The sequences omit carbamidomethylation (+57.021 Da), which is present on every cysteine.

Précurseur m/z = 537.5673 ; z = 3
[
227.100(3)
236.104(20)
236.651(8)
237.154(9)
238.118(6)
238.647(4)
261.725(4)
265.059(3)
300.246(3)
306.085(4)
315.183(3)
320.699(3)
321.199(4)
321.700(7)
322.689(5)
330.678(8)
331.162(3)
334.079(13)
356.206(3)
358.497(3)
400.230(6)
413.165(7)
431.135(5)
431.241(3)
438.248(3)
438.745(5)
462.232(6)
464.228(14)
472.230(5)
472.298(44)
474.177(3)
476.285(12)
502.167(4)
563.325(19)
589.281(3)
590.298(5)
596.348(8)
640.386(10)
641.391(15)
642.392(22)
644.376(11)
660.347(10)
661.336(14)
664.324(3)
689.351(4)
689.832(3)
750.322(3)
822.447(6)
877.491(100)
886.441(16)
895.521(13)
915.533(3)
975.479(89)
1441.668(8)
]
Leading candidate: ADS[+79.9663]DGAKPEPVAM[+15.9949]AR
Estimated confidence: high, 90%
Calculated monoisotopic mass: 1609.6807 Da
Share of listed intensity explained: 13%
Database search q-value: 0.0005
Protein: Hepatoma-derived growth factor-related protein 2 (HDGFL2, Q7Z4V5)
Residues: 238-252
Neutral mass: 1609.680 Da
What each peak is: y(4) = 464.228; y(6) = 660.347; y(6)^2+ = 330.678; y(8) = 886.441; y(4)-CH4SO = 400.230; y(6)-CH4SO = 596.348; y(8)-CH4SO = 822.447; y(14)-H3PO4 = 1441.668

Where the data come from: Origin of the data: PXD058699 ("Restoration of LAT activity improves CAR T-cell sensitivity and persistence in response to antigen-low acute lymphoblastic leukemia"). The sample derives from Homo sapiens. Digestion: trypsin. For these measurements the instrument was Q Exactive HF-X. Fragment m/z values are singly charged equivalents where a charge could be assigned, and as recorded otherwise.